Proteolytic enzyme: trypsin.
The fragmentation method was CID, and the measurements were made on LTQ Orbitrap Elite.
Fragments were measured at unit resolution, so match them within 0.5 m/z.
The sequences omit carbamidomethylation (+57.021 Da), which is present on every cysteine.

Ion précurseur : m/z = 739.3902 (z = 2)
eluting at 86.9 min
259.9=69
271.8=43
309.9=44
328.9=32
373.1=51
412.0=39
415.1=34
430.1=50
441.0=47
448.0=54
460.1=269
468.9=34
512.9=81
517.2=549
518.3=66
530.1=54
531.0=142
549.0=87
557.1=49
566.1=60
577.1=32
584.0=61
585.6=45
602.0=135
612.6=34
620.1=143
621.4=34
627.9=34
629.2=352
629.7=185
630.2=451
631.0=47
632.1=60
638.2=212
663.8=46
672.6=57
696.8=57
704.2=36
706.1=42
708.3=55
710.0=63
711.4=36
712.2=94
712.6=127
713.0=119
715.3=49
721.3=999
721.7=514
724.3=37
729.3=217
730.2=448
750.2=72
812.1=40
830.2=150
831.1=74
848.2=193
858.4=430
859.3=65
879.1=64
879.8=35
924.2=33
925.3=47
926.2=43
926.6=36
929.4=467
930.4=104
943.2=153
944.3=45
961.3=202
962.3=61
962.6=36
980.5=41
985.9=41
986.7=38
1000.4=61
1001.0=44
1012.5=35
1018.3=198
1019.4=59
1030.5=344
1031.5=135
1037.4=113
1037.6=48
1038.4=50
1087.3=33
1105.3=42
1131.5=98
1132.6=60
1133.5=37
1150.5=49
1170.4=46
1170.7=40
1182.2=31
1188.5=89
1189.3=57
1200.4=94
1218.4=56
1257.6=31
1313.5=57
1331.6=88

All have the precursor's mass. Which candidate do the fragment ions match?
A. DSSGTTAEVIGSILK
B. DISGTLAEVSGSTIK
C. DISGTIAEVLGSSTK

Which one? A, DSSGTTAEVIGSILK. b and y ions matched to peaks: 23 for A, 7 for B and 3 for C.

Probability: 99%
Peak annotations:
373.1: y(3)
460.1: y(4)
517.2: y(5)
630.2: y(6)
729.3: y(7)
858.4: y(8)
929.4: y(9)
1030.5: y(10)
1131.5: y(11)
1188.5: y(12)
638.2: y(13)^2
448.0: b(5)
549.0: b(6)
620.1: b(7)
848.2: b(9)
961.3: b(10)
1018.3: b(11)
1105.3: b(12)
1218.4: b(13)
1331.6: b(14)
711.4: y(7)-H2O
712.2: y(7)-NH3
1012.5: y(10)-H2O
1170.4: y(12)-H2O
1257.6: y(13)-H2O
629.2: y(13)-H2O^2
271.8: b(3)-H2O
328.9: b(4)-H2O
531.0: b(6)-H2O
602.0: b(7)-H2O
830.2: b(9)-H2O
943.2: b(10)-H2O
1000.4: b(11)-H2O
1087.3: b(12)-H2O
1200.4: b(13)-H2O
1313.5: b(14)-H2O
730.2: p-H2O^2
518.3: y(5) 13C
631.0: y(6) 13C
831.1: b(9)-H2O 13C
859.3: y(8) 13C
930.4: y(9) 13C
944.3: b(10)-H2O 13C
962.3: b(10) 13C
1019.4: b(11) 13C
1031.5: y(10) 13C
1132.6: y(11) 13C
1189.3: y(12) 13C